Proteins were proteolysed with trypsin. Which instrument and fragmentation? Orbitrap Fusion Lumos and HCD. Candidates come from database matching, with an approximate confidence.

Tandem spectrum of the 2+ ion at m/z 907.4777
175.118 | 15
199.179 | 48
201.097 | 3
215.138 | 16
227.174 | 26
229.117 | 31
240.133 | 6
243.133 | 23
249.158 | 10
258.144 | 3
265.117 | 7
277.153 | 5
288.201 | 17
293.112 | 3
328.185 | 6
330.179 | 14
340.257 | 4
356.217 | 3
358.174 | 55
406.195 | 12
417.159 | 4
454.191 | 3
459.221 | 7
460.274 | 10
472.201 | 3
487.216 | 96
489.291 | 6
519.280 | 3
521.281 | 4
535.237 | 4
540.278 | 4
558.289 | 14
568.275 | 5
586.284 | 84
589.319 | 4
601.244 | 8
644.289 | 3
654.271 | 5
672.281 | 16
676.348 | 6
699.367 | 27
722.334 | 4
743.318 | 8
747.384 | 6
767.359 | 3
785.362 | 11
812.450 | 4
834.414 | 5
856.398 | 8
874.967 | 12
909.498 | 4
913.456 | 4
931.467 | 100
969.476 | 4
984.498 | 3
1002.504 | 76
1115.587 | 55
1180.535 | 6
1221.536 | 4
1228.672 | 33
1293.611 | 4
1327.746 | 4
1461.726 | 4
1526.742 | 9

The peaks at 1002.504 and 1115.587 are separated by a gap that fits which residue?
Between the peaks lies a gap of 113.083, matching leucine or isoleucine (L/I), for which the residue mass is 113.084.

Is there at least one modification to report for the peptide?
Yes, modified as follows: cyclisation to pyroglutamate on the N-terminus.

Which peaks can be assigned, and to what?
y9 931.47
b4 487.22
b5 586.28
y10 1002.50
b3 358.17
y11 1115.59
int. II-CO 199.18
y12 1228.67
int. VE 229.12
b6 699.37
int. II 227.17
a5 558.29
a3 330.18
y4 460.27
int. PSASEE 601.24
a4 459.22
int. VEV 328.19
y7 747.38
y6 676.35
b5-H2O 568.28
y8 834.41
y13 1327.75
y5 589.32
y9-H2O 913.46
b7 812.45
int. ASEE 417.16
int. PSASE 472.20
y10-H2O 984.50

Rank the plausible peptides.
  [Gln->pyro-Glu]-QFVEVIIAPSASEEALK: 99%

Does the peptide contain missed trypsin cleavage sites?
No missed cleavages.